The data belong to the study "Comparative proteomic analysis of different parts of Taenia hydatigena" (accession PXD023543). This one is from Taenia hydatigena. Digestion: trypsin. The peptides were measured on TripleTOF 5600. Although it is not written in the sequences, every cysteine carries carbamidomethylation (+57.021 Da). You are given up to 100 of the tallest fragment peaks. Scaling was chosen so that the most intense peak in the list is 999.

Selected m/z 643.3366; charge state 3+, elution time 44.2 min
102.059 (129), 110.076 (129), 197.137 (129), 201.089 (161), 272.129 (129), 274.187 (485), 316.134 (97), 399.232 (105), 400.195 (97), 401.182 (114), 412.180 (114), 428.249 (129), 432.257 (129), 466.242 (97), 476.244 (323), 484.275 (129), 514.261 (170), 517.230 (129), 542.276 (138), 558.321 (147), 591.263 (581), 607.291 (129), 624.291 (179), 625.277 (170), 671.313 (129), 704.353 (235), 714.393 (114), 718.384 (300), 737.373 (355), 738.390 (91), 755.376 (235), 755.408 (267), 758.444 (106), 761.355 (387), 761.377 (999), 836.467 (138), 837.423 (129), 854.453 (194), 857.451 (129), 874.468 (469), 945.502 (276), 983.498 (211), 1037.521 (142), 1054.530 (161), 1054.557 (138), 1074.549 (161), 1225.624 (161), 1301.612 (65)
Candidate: QIAAEELVEALGLDSDVR
Reliability: high, 99%
Other contenders: n/a
Modifications: none; Error: -1.0 ppm; Backbone bonds with an ion: 9 of 17; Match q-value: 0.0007
Ion assignments: 274.187 y2; 476.244 y4; 591.263 y5; 624.291 b6-18; 625.277 b6-17; 704.353 y6; 737.373 b7-18; 755.408 b7; 761.377 y7; 836.467 b8-18; 837.423 b8-17; 854.453 b8; 857.451 y8-17; 874.468 y8; 945.502 y9; 983.498 b9; 1037.521 b10-17; 1054.530 b10; 1074.549 y10